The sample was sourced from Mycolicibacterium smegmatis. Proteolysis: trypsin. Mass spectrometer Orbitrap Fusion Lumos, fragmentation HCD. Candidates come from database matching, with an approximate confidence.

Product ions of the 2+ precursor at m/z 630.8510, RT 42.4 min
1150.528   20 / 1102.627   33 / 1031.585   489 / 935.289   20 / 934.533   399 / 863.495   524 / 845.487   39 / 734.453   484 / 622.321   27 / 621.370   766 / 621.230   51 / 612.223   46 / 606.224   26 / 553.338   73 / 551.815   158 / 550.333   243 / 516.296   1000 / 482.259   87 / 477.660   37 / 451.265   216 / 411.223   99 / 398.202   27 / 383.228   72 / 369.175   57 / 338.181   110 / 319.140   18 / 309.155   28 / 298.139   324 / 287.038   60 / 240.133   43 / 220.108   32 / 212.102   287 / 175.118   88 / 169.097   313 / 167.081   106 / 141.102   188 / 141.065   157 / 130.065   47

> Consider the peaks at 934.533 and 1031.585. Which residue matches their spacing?
The gap equals 97.052 and corresponds to proline (P), which has a residue mass of 97.053.

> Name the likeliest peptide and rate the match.
GTAPAEIAVLYR
Match confidence: near certain, 99%
Next best: none close

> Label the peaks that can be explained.
b(2)-H2O 141.07
internal AP-CO 141.10
internal AP 169.10
y(1) 175.12
b(3)-H2O 212.10
internal APA 240.13
internal PAE 298.14
b(4)-H2O 309.16
y(2) 338.18
internal APAE 369.18
b(5) 398.20
internal PAEI 411.22
y(3) 451.27
internal PAEIA 482.26
y(9)²⁺ 516.30
y(4) 550.33
y(10)²⁺ 551.82
y(5) 621.37
b(7)-H2O 622.32
y(6) 734.45
y(7)-H2O 845.49
y(7) 863.50
y(8) 934.53
y(9) 1031.59
y(10) 1102.63

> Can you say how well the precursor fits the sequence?
Error in ppm: 0.0 (calculated m/z 630.8510).

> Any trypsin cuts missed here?
None present.